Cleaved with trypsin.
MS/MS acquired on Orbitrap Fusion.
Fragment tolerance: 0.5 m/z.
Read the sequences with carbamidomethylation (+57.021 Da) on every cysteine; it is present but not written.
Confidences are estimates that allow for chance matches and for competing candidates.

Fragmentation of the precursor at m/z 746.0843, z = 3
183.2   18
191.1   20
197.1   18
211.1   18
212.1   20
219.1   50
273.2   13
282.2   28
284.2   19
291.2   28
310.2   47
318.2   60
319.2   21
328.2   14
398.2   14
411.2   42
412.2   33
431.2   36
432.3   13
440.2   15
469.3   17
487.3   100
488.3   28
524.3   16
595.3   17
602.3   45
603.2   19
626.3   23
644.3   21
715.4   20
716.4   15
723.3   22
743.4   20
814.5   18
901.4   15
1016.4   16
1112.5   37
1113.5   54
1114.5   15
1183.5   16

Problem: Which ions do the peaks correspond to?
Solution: 291.2 [y3], 487.3 [y5], 602.3 [y6], 715.4 [y7], 901.4 [y8], 1112.5 [y10], 1183.5 [y11], 219.1 [b2], 318.2 [b3], 431.2 [b4], 273.2 [y3-H2O], 469.3 [y5-H2O], 191.1 [a2], 432.3 [b4 isotope], 488.3 [y5 isotope], 603.2 [y6 isotope]

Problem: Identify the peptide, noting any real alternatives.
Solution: AFVLVPLAEIAPNWIDPVSGK - confident

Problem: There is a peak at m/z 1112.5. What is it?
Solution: m/z: 1112.5 | Ion: y10 | Description: the last 10 residues (PNWIDPVSGK), charge 1+